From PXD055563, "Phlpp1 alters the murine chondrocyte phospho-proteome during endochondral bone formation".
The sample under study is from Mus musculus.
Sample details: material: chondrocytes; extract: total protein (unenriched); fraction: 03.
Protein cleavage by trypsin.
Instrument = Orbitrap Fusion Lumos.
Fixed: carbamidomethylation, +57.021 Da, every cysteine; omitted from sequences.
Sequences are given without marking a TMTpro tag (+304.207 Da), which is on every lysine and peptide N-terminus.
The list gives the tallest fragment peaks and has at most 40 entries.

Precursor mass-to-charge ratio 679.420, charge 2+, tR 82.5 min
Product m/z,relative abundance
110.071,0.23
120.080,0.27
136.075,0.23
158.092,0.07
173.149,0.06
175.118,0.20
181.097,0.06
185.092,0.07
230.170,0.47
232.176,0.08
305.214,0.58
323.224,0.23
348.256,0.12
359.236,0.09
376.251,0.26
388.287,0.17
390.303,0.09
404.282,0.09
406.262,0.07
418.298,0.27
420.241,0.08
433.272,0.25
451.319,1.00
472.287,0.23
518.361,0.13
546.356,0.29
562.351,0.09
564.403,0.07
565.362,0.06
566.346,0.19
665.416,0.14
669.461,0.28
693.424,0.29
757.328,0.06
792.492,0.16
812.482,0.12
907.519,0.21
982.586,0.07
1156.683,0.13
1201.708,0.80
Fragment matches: {"F immonium": 120.080, "tag ion": 305.214, "a1": 348.256, "b1": 376.251, "b2": 433.272, "y1": 451.319, "a3": 518.361, "b3": 546.356, "y2": 566.346, "y3": 665.416, "b4": 693.424, "b5": 792.492, "y4": 812.482, "b6": 907.519, "y6": 982.586}
Suggested sequence: AGLFVDK, 0.99
Mods: only the fixed ones | Formula: C51[13C]14H106N10[15N]4O16 | Theoretical neutral mass: 1356.8262 Da | Intensity explained: 49% | Cleavages seen: 6 of 6 | Species: Mus musculus | Precursor neutral mass: 1356.825 Da | Stretches of unproven order: none